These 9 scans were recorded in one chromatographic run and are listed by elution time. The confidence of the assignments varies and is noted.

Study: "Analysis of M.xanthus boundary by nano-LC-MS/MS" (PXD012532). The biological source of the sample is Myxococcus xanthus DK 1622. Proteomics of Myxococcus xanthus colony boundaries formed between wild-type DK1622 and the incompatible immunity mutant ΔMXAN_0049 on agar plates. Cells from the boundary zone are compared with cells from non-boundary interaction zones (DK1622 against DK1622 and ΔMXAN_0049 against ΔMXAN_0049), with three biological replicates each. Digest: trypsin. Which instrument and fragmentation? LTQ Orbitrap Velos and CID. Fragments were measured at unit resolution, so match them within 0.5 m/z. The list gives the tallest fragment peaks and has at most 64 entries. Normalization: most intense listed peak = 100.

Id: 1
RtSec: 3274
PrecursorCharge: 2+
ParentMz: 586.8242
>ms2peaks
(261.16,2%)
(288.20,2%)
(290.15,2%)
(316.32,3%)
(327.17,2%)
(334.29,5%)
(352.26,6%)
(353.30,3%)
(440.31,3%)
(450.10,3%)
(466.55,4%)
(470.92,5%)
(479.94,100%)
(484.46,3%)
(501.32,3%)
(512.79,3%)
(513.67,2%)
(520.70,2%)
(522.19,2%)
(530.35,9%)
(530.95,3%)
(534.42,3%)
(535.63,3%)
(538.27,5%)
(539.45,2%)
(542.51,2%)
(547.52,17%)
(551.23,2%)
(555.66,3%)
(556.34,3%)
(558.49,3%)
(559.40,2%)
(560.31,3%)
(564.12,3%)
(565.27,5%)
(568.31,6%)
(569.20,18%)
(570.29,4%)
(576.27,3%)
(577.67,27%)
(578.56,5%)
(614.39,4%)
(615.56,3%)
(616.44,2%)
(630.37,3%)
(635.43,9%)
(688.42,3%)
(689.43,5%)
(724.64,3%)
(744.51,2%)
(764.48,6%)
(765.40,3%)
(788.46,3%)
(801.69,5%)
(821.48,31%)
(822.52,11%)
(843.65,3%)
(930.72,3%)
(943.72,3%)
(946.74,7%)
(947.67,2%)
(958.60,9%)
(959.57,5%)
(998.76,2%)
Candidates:
#1 LTHGETFVLR [0.99]
Elemental formula: C53H85N15O15; Intensity explained: 57%; Cleavages seen: 7 of 9; Taxon: Myxococcus xanthus; Order not shown by the fragments: F7-V8, L9-R10
Marked peaks:
288.20  y2
334.29  b3-H2O
352.26  b3
479.94  y8++
530.35  y9++
534.42  y4
538.27  b5
539.45  b5 iso1
577.67  p-H2O++
635.43  y5
764.48  y6
765.40  y6 iso1
821.48  y7
822.52  y7 iso1
958.60  y8
959.57  y8 iso1

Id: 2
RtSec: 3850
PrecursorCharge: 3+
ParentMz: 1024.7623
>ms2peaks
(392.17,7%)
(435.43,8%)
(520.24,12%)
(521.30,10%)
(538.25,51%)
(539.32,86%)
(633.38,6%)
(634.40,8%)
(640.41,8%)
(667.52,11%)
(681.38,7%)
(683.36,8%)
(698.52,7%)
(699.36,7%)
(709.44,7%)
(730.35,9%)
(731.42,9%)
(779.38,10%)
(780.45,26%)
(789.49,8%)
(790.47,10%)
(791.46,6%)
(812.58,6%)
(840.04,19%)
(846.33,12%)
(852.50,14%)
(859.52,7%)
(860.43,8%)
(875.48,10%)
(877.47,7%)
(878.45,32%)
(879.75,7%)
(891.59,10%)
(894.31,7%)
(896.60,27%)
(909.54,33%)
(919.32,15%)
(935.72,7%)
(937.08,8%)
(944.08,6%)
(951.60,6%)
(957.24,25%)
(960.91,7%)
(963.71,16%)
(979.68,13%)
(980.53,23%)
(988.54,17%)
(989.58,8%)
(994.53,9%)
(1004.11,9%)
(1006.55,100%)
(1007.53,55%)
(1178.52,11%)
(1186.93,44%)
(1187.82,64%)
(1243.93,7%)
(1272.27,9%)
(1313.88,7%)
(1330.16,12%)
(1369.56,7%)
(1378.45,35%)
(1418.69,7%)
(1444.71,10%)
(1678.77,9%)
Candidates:
#1 TTNPN[+0.9840]GIPAPC[+57.0215]AADPYHDPNDPDFC[+57.0215]EGK as its M+1 isotope [0.70]
#2 TTN[+0.9840]PNGIPAPC[+57.0215]AADPYHDPNDPDFC[+57.0215]EGK as its M+1 isotope [0.05]
Marked peaks (best match):
640.41  y5
681.38  b7-H2O
699.36  b7
779.38  b8-NH3
812.58  b16-H2O++
846.33  y14++
852.50  y7
894.31  y15-H2O++
919.32  y25+++
957.24  y26+++
1178.52  y10
1186.93  y21++
1243.93  y22++
1272.27  y23++
1378.45  y25++

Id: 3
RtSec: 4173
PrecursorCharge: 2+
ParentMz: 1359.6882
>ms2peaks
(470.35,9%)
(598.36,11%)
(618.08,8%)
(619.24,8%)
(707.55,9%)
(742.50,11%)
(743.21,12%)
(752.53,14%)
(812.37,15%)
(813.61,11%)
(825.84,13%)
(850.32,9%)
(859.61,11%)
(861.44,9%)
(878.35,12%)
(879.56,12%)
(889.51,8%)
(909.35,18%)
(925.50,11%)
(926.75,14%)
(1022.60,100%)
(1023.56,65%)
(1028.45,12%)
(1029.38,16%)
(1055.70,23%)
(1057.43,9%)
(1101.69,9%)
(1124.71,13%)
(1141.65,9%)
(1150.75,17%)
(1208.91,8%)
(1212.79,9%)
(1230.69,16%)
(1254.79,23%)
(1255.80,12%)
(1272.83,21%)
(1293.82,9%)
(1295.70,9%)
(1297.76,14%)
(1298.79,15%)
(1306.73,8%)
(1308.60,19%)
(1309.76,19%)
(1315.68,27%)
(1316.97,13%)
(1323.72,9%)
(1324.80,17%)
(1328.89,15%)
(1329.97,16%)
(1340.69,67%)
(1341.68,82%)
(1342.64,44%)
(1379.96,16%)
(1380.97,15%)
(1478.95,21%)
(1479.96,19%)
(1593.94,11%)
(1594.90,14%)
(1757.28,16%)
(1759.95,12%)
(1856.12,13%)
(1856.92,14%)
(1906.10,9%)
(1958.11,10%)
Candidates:
#1 NGTESGDVTVYDVATGKPLPNETVPR as its M+2 isotope [0.70]
#2 N[+0.9840]GTESGDVTVYDVATGKPLPNETVPR as its M+1 isotope [0.20]
Taxon: Myxococcus xanthus
Marked peaks (best match):
742.50  b8-H2O
743.21  b8-NH3
812.37  y7
861.44  b9
925.50  y8
1022.60  y9
1023.56  y9 iso1
1150.75  y10
1308.60  y12
1379.96  y13
1380.97  y13 iso1
1478.95  y14
1479.96  y14 iso1
1593.94  y15
1594.90  y15 iso1
1856.12  y17

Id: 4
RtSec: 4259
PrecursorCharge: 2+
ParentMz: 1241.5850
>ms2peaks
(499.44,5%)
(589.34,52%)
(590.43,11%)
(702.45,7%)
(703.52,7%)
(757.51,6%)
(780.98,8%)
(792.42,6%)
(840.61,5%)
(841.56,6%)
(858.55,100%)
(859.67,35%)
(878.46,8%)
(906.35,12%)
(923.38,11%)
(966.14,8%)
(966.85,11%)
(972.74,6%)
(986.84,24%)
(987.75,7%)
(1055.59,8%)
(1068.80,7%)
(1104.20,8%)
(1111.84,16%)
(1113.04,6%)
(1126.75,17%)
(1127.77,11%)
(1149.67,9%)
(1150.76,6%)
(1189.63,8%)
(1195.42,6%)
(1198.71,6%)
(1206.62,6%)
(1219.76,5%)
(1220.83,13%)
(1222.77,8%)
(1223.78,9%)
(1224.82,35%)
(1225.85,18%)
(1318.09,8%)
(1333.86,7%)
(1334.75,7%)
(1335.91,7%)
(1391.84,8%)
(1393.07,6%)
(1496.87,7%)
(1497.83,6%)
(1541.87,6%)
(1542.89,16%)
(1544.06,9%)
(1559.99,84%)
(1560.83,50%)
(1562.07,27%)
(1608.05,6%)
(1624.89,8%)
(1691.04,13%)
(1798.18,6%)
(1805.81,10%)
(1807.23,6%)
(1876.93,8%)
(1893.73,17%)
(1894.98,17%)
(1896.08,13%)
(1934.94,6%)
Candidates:
#1 FIGAC[+57.0215]ENMPAGNAYKPGDILTSR [0.90]
Elemental formula: C107H168N30O34S2; Intensity explained: 61%; Cleavages seen: 9 of 22; Taxon: Myxococcus xanthus; Order not shown by the fragments: F1-I2, G3-N7, P9-A10, G11-N12, P16-D18, I19-R23
Marked peaks:
589.34  y5
590.43  y5 iso1
792.42  b7
840.61  y8-H2O
841.56  y8-NH3
858.55  y8
859.67  y8 iso1
906.35  b8-NH3
923.38  b8
986.84  y9
987.75  y9 iso1
1111.84  y21++
1149.67  y10
1150.76  y10 iso1
1220.83  y11
1333.86  b13
1391.84  y13
1496.87  b14
1497.83  b14 iso1
1541.87  y15-H2O
1542.89  y15-NH3
1544.06  y15-NH3 iso1
1559.99  y15
1560.83  y15 iso1
1624.89  b15
1691.04  y16
1876.93  b18-NH3
1893.73  b18

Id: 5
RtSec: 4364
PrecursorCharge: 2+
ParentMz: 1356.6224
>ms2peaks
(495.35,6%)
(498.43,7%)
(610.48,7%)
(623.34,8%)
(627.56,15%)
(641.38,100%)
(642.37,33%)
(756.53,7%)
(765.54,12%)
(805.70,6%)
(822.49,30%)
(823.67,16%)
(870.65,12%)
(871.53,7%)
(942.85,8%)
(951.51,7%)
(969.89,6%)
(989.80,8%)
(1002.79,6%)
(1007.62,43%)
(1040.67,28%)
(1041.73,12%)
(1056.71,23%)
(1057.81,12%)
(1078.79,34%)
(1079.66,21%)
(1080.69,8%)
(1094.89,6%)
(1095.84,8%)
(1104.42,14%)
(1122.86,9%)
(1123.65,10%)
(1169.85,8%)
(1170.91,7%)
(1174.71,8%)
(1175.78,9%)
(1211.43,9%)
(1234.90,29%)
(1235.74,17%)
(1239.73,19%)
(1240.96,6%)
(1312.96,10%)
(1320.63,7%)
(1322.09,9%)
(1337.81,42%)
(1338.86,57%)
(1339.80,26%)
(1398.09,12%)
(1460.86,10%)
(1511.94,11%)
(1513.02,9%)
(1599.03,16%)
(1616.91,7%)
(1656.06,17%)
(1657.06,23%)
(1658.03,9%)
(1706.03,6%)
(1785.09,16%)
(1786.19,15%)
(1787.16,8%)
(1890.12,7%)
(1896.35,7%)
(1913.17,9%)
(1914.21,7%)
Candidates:
#1 AYGGGVFFQ[+0.9840]EGSNYGVAGQGPAVHDAR [0.55]
#2 AYGGGVFFQEGSN[+0.9840]YGVAGQGPAVHDAR [0.20]
#3 AYGGGVFFQEGSNYGVAGQGPAVHDAR as its M+1 isotope [0.15]
Taxon: Myxococcus xanthus
Marked peaks (best match):
498.43  y4
756.53  y15++
765.54  y7
805.70  y8-NH3
822.49  y8
823.67  y8 iso1
989.80  y10-H2O
1007.62  y10
1040.67  b10-NH3
1041.73  b10-NH3 iso1
1078.79  y11
1079.66  y11 iso1
1095.84  y21-H2O++
1211.43  y24++
1234.90  y13
1235.74  y13 iso1
1239.73  y25++
1398.09  y14
1460.86  b14-H2O
1511.94  y15
1513.02  y15 iso1
1599.03  y16
1616.91  b16-H2O
1656.06  y17
1706.03  b17
1785.09  y18
1786.19  y18 iso1

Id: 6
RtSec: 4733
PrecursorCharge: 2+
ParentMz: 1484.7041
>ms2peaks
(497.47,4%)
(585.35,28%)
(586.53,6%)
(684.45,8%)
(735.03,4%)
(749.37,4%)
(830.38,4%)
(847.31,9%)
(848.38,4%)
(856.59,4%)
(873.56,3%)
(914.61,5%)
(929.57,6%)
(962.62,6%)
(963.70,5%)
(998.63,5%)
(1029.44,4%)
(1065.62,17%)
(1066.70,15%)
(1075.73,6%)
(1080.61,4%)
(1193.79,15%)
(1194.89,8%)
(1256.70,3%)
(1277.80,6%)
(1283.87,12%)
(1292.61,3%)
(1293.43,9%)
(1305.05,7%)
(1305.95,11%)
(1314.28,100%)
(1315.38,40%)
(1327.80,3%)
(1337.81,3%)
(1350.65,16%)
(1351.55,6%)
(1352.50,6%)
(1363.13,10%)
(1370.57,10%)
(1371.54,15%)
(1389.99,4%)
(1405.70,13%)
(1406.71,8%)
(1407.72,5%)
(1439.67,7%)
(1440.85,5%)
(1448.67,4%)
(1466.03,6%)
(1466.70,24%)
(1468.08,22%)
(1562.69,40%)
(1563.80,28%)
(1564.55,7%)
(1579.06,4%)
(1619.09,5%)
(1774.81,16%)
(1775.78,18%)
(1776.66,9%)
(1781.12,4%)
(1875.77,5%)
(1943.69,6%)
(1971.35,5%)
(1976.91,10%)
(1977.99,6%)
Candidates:
#1 NILPPTINQTTPDPDC[+57.0215]DLDYVPNQAR as its M+1 isotope [0.55]
#2 NILPPTIN[+0.9840]QTTPDPDC[+57.0215]DLDYVPNQAR [0.15]
#3 NILPPTINQ[+0.9840]TTPDPDC[+57.0215]DLDYVPNQAR [0.15]
#4 N[+0.9840]ILPPTINQTTPDPDC[+57.0215]DLDYVPNQAR [0.05]
Taxon: Myxococcus xanthus
Marked peaks (best match):
585.35  y5
586.53  y5 iso1
684.45  y6
749.37  b7
847.31  y7
848.38  y7 iso1
929.57  y16-H2O++
962.62  y8
1193.79  b11
1194.89  b11 iso1
1256.70  y22-H2O++
1314.28  y23++
1350.65  y11
1351.55  y11 iso1
1370.57  y24++
1405.70  b13
1406.71  b13 iso1
1448.67  y12-NH3
1562.69  y13
1563.80  y13 iso1
1774.81  y15
1775.78  y15 iso1
1976.91  y17

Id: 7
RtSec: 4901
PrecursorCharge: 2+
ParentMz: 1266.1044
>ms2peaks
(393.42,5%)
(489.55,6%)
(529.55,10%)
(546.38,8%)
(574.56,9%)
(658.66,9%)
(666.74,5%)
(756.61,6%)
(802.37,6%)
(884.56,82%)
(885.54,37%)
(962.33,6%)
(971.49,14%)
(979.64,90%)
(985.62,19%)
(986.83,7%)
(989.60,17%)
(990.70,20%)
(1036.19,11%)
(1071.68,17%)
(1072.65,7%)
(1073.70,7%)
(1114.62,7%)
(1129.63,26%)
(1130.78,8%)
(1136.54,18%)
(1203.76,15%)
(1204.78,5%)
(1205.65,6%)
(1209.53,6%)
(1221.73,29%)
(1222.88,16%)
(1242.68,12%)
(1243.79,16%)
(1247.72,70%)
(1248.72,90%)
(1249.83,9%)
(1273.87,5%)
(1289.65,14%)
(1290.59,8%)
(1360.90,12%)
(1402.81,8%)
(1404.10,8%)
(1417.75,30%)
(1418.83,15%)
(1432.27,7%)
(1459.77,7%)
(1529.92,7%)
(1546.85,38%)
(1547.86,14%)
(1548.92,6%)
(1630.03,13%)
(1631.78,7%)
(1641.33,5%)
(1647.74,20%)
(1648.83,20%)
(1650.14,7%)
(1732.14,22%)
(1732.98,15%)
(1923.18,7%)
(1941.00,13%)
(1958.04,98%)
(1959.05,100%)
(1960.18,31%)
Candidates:
#1 LFEALPEGQEGAC[+57.0215]GSTPEEQLLR [0.99]
Elemental formula: C108H171N29O39S; Intensity explained: 60%; Cleavages seen: 13 of 22; Taxon: Myxococcus xanthus; Order not shown by the fragments: F2-E3, P6-Q9, S15-T16, P17-E18, Q20-R23
Marked peaks:
529.55  y4
546.38  a5
574.56  b5
658.66  y5
884.56  y7
885.54  y7 iso1
979.64  y18++
985.62  b9 or y8
1036.19  y19++
1071.68  y20++
1072.65  y9
1114.62  b10
1129.63  y10
1130.78  y10 iso1
1209.53  y22++
1242.68  b12
1289.65  y11
1290.59  y11 iso1
1360.90  y12
1402.81  b13
1417.75  y13
1418.83  y13 iso1
1459.77  b14
1546.85  y14
1547.86  y14 iso1
1647.74  b16
1648.83  b16 iso1
1941.00  y18-NH3
1958.04  y18
1959.05  y18 iso1

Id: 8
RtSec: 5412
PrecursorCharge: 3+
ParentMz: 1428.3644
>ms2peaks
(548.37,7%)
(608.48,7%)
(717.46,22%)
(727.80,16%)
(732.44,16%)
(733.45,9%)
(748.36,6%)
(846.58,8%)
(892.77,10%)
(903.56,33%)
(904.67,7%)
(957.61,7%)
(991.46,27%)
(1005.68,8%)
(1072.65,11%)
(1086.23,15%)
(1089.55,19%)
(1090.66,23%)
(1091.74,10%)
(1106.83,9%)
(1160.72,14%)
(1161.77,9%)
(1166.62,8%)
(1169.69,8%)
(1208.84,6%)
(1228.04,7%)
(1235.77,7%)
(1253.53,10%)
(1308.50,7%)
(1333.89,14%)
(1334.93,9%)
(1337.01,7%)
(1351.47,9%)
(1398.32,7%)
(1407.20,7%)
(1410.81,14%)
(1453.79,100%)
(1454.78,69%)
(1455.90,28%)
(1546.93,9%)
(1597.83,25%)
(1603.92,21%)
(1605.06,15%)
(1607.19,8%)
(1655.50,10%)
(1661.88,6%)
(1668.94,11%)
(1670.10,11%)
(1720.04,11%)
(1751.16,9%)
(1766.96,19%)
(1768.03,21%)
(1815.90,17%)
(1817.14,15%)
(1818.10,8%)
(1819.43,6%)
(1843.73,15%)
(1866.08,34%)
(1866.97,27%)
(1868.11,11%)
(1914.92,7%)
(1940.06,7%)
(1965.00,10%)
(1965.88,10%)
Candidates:
#1 ALAETLFNDNPTQMDHTNVPSAVFSQPPVASVGLTEQEAR as its M+1 isotope [0.20]
#2 ALAETLFNDNPTQMDHTN[+0.9840]VPSAVFSQPPVASVGLTEQEAR [0.15]
#3 ALAETLFNDN[+0.9840]PTQMDHTNVPSAVFSQPPVASVGLTEQEAR [0.15]
#4 ALAETLFN[+0.9840]DNPTQMDHTNVPSAVFSQPPVASVGLTEQEAR [0.15]
Marked peaks (best match):
846.58  y7
903.56  y8
904.67  y8 iso1
957.61  b9-H2O
1072.65  y10-NH3 or b10-NH3
1089.55  y10 or b10
1160.72  y11
1161.77  y11 iso1
1169.69  b11-NH3
1351.47  b25++
1453.79  y14
1454.78  y14 iso1
1661.88  b15
1668.94  y16
1670.10  y16 iso1
1815.90  y17
1914.92  y18

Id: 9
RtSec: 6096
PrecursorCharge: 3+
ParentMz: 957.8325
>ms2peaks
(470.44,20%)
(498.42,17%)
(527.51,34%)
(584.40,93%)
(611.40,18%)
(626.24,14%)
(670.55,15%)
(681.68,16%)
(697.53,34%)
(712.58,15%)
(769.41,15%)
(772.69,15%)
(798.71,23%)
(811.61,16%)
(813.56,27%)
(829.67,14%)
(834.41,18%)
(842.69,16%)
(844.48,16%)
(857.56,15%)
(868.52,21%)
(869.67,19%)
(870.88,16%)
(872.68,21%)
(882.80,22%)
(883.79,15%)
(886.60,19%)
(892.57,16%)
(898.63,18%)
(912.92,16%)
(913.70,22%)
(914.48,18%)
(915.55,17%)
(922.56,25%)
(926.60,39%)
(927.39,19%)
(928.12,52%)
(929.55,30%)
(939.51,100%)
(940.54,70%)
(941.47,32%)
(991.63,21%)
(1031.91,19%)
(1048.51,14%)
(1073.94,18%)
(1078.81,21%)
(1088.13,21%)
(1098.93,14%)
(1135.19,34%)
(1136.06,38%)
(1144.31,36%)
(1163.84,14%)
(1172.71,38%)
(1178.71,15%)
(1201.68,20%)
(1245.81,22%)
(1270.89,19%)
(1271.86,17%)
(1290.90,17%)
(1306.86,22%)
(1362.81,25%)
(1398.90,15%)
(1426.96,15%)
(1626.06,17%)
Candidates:
#1 EEGTVITGQNQLQNLGDFGATLGGPILK as its M+1 isotope [0.35]
#2 EEGTVITGQN[+0.9840]QLQNLGDFGATLGGPILK [0.15]
#3 EEGTVITGQNQ[+0.9840]LQNLGDFGATLGGPILK [0.15]
#4 EEGTVITGQNQLQN[+0.9840]LGDFGATLGGPILK [0.10]
Marked peaks (best match):
470.44  y4
527.51  y5
584.40  y6
611.40  b6-H2O
697.53  y7
769.41  b8-H2O
798.71  y8
813.56  b15++
857.56  y17++
926.60  y10
1073.94  y11
1078.81  b21-H2O++
1135.19  b22-H2O++
1144.31  b22++
1163.84  b23-H2O++
1172.71  b23++
1245.81  y13
1270.89  b12
1271.86  b12 iso1
1398.90  b13
1626.06  b15